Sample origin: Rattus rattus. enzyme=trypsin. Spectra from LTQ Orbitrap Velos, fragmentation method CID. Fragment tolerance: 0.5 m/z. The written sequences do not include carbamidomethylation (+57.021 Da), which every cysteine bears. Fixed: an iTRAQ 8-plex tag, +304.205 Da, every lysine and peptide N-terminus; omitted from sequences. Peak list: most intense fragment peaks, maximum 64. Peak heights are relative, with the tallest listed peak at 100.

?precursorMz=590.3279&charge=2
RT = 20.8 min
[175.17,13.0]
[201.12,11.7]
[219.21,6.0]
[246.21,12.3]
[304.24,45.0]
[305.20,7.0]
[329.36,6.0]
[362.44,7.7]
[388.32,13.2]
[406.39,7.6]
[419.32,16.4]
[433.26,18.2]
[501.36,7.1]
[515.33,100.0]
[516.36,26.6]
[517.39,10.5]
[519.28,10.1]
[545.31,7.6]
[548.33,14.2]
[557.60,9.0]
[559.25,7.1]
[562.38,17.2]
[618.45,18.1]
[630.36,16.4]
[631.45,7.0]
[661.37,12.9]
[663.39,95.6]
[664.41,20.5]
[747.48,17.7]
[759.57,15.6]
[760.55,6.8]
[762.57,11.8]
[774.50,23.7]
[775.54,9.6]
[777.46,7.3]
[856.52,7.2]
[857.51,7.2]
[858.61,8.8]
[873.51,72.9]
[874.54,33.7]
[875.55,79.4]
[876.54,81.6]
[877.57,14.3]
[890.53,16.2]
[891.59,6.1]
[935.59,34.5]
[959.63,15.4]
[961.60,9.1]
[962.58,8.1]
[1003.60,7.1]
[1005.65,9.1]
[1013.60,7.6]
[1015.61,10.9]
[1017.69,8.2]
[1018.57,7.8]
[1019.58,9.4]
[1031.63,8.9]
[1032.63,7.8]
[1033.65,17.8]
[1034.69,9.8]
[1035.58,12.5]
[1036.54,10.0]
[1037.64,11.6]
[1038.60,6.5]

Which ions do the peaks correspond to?
175.17	y1
304.24	y2
406.39	b1
433.26	y3
501.36	b2-H2O
519.28	b2
545.31	y4-NH3
562.38	y4
618.45	b3
661.37	y5
747.48	b4
774.50	y6
775.54	y6 13C
858.61	b5-H2O
876.54	b5
877.57	b5 13C
1005.65	b6

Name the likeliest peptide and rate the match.
TLVEEER
Estimated confidence: secure
Other candidates: -

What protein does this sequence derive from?
SRC kinase signaling inhibitor 1 (Srcin1, Q9QXY2, Rattus norvegicus), residues 747 to 753.

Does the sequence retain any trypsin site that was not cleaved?
The peptide contains none.

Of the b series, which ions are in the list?
b1, b2, b3, b4, b5 and b6.

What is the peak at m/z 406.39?
The peak at m/z 406.39 belongs to b1, i.e. the first residue (T), charge 1+.